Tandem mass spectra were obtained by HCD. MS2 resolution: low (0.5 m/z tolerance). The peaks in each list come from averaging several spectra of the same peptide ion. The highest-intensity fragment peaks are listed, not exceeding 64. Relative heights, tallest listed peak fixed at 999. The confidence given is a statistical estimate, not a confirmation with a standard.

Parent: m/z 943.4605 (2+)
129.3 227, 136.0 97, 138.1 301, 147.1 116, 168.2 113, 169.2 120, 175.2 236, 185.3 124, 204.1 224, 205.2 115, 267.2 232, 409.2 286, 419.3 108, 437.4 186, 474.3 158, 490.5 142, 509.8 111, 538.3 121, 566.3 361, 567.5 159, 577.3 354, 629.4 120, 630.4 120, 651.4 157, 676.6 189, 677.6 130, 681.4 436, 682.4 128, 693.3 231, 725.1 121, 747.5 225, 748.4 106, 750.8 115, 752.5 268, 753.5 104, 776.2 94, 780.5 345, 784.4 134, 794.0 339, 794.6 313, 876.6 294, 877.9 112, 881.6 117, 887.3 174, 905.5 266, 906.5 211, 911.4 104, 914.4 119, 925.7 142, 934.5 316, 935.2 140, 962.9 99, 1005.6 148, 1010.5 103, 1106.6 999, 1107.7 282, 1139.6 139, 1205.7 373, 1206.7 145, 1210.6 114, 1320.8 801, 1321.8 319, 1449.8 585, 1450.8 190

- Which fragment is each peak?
  175.2 -> y1 +R, 490.5 -> y4 +TTL, 577.3 -> y5 +S, 676.6 -> y6 +V, 747.5 -> y7 +A, 876.6 -> y8 +E, 1005.6 -> y9 +E, 1106.6 -> y10 +T, 1205.7 -> y11 +V, 1320.8 -> y12 +D, 1449.8 -> y13 +E, 794.0 -> y14 2+ +H, 887.3 -> y16 2+ +GE, 437.4 -> b4, 566.3 -> b5 +E, 681.4 -> b6 +D, 780.5 -> b7 +V, 1010.5 -> b9 +TE, 1139.6 -> b10 +E, 1210.6 -> b11 +A, 419.3 -> b4-H2O, 538.3 -> a5, 752.5 -> a7, 934.5 -> prec-H2O 2+, 567.5 -> b5 isotope, 682.4 -> b6 isotope, 748.4 -> y7 isotope, 1107.7 -> y10 isotope, 1206.7 -> y11 isotope, 1321.8 -> y12 isotope, 1450.8 -> y13 isotope

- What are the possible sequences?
    LGEHEDVTEEAVSTTLR - 99%

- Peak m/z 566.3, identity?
  The annotation at m/z 566.3 is b5, which stands for the first 5 residues (LGEHE), charge 1+.

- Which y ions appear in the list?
  y1, y4, y5, y6, y7, y8, y9, y10, y11, y12, y13, y14 and y16.